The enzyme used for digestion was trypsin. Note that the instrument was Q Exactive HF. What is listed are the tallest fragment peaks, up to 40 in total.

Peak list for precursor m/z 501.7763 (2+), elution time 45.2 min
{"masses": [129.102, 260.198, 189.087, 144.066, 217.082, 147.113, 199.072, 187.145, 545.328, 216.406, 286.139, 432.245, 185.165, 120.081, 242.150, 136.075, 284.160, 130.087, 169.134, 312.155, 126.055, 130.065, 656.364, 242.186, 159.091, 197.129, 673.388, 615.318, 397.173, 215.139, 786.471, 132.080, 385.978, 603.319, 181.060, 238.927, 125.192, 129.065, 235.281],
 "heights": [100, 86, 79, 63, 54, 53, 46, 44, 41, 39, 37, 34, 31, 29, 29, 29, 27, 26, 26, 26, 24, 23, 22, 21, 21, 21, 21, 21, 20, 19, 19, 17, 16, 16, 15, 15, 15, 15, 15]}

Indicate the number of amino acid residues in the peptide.
9 residues in total.

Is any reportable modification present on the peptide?
No.

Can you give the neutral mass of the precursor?
With 1.00728 as the proton mass, (m/z − 1.00728) × 2 = 1001.538 Da.

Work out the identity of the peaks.
147.11,y1
260.20,y2
432.25,y4
545.33,y5
673.39,y6
786.47,y7
217.08,b2
129.10,y1-H2O
130.09,y1-NH3
242.19,y2-H2O
656.36,y6-NH3
199.07,b2-H2O
312.16,b3-H2O
189.09,a2
187.15,TL-CO internal
197.13,TL-H2O internal
215.14,TL internal
242.15,LQ internal
286.14,IGD internal

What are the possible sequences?
DTLQIGDLK (99%)

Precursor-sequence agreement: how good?
Theoretical m/z 501.7769; mass error -1.3 ppm.

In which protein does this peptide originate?
Vacuolar protease A (pep2, O42630, Aspergillus fumigatus), residues 158 to 166; number of other genes with the same peptide: 4.